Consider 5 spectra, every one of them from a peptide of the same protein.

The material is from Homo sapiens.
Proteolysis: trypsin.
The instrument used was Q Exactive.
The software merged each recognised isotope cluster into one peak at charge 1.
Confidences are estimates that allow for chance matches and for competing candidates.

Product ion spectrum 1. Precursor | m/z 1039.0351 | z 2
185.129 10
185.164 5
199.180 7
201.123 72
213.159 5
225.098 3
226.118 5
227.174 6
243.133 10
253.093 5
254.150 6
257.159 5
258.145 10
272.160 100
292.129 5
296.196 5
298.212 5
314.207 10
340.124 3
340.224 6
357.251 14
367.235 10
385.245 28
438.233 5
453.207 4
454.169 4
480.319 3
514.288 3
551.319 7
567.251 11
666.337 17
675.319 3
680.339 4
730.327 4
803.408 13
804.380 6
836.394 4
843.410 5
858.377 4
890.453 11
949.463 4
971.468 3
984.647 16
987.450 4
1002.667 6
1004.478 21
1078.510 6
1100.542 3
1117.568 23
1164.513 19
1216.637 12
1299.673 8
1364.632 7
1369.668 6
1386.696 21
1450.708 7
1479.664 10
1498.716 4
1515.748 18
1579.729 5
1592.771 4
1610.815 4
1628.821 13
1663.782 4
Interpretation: SLAILESM(ox)VLNSHDLYQK
Reliability: very high, 99%
Alternatives: none
Assignments: b3 272.16, b2 201.12, b4 385.25, y9 1117.57, y12-CH4SO 1386.70, y8 1004.48, y13-CH4SO 1515.75, y5 666.34, a4 357.25, y14-CH4SO 1628.82, y6 803.41, y10 1216.64, y7 890.45, b4-H2O 367.24, y2-NH3 258.15, internal LE 243.13, internal LA 185.13, y11-CH4SO 1299.67, y4 551.32, y12 1450.71, internal IL-CO 199.18, b3-H2O 254.15, internal IL 227.17, y2-H2O 257.16, internal VL-CO 185.16, internal HD 253.09, internal VL 213.16, internal YQ 292.13, y3 438.23, y13 1579.73, internal LAI 298.21, internal NSHD 454.17, internal SHDL 453.21, y8-NH3 987.45, internal SH 225.10, internal SHD 340.12, b5-H2O 480.32, y9-NH3 1100.54

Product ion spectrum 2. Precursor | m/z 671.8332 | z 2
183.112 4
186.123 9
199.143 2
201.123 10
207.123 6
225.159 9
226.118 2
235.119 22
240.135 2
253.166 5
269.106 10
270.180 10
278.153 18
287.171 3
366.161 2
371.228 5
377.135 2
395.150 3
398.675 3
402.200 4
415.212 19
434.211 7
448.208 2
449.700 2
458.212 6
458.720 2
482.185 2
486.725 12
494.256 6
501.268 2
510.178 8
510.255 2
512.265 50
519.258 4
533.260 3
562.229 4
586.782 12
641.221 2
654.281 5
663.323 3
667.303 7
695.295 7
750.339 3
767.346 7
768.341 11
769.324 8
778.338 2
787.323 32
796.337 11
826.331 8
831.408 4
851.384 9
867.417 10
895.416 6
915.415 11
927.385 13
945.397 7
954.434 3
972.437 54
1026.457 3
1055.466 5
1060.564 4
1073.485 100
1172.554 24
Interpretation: AVVTGKDC(cam)PHMK
Reliability: very high, 99%
Alternatives: none
Assignments: y9 1073.49, y8 972.44, y4 512.27, y6 787.32, y10 1172.55, internal PH 235.12, y3 415.21, y2 278.15, y10^2+ 586.78, y8^2+ 486.73, y7 915.42, b3 270.18, internal HM 269.11, internal VT 201.12, internal GK 186.12, internal DC(cam)PH 510.18, y7^2+ 458.21, internal PH-CO 207.12, y4-H2O 494.26, y9-H2O 1055.47, b4 371.23, b8 831.41, internal TGKD 402.20, internal VT-H2O 183.11, prec-NH3^2+ 663.32, y8-H2O 954.43, internal C(cam)PH 395.15, b10^2+ 533.26, internal TGK 287.17, internal VV 199.14, internal PHM 366.16, y7-NH3^2+ 449.70

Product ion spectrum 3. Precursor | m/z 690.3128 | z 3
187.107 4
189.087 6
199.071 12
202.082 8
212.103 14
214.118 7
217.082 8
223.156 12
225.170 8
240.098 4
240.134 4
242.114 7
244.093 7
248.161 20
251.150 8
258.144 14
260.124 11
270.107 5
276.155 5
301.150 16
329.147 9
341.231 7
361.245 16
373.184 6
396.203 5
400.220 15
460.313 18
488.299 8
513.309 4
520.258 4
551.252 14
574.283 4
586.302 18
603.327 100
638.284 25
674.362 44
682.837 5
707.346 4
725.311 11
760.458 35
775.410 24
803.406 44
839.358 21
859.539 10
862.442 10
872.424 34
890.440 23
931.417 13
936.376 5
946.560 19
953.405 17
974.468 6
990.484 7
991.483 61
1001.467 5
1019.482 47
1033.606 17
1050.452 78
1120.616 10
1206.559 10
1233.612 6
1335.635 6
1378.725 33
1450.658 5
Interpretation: RIAFDAESEPNNSSGSMEK
Reliability: very high, 99%
Alternatives: none
Assignments: b5 603.33, y10 1050.45, a9 991.48, b9 1019.48, b7 803.41, b6 674.36, b8-H2O 872.42, y6 638.28, a7 775.41, b8 890.44, y8 839.36, b5-NH3 586.30, y9 953.41, internal PN 212.10, y5 551.25, y2-H2O 258.14, internal ES-H2O 199.07, y7 725.31, a8 862.44, internal ES 217.08, internal NS 202.08, b4 488.30, b3 341.23, internal ES-CO 189.09, y2 276.16, y9-NH3 936.38, b9-H2O 1001.47

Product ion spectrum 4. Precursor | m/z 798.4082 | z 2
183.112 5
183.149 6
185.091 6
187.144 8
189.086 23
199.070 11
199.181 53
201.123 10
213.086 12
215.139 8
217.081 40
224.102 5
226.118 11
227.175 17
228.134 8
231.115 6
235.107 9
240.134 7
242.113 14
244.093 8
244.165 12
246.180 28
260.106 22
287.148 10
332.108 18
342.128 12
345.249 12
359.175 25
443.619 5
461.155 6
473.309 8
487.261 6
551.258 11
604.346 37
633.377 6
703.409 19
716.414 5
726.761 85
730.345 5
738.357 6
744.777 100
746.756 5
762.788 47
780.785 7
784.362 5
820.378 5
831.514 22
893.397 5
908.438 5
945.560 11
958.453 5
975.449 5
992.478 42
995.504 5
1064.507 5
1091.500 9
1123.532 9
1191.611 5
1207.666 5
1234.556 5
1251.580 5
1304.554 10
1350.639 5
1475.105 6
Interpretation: ATSEDFNKVMQVVK
Reliability: very high, 99%
Alternatives: none
Assignments: b9 992.48, y5 604.35, y2 246.18, internal VMQ 359.18, y7 831.51, y6 703.41, internal SED 332.11, b3-H2O 242.11, y3 345.25, y8 945.56, y4 473.31, b11 1251.58, y10 1207.67, b12 1350.64, b9-NH3 975.45, b11-NH3 1234.56, b8 893.40

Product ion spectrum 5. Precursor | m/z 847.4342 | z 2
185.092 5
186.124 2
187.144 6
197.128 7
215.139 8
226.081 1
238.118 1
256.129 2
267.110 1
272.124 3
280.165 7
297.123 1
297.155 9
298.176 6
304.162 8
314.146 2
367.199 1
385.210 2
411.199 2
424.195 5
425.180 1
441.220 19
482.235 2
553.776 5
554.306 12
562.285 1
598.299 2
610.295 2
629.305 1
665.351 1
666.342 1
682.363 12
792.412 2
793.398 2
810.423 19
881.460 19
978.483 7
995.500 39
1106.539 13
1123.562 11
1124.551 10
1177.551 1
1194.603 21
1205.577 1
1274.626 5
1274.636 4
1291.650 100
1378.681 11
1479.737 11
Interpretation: LTTSPAQNAQQLHER
Reliability: very high, 99%
Alternatives: none
Assignments: y11 1291.65, y8 995.50, y10 1194.60, y3 441.22, y7 881.46, y6 810.42, y9-NH3 1106.54, y5 682.36, y4 554.31, y9 1123.56, y12 1378.68, y13 1479.74, internal PAQ 297.16, y2 304.16, b2 215.14, y8-NH3 978.48, b2-H2O 197.13, a2 187.14, b3-H2O 298.18, y11-NH3 1274.63, internal SP 185.09, y3-NH3 424.20, y9-NH3^2+ 553.78, y6-NH3 793.40, internal AQN 314.15, b4-H2O 385.21, internal PAQNA 482.24, y6-H2O 792.41, internal SPA 256.13, internal PAQN 411.20, internal PAQNAQ 610.30, internal HE 267.11, y9^2+ 562.29, internal SPA-H2O 238.12

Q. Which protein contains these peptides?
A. Engulfment and cell motility protein 1 (ELMO1, Q92556).

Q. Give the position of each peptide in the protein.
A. LTTSPAQNAQQLHER (77-91), SLAILESMVLNSHDLYQK (201-218), RIAFDAESEPNNSSGSMEK (329-347), ATSEDFNKVMQVVK (472-485), AVVTGKDCPHMK (615-626).

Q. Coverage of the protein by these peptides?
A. 78 of the 727 residues, or 11%.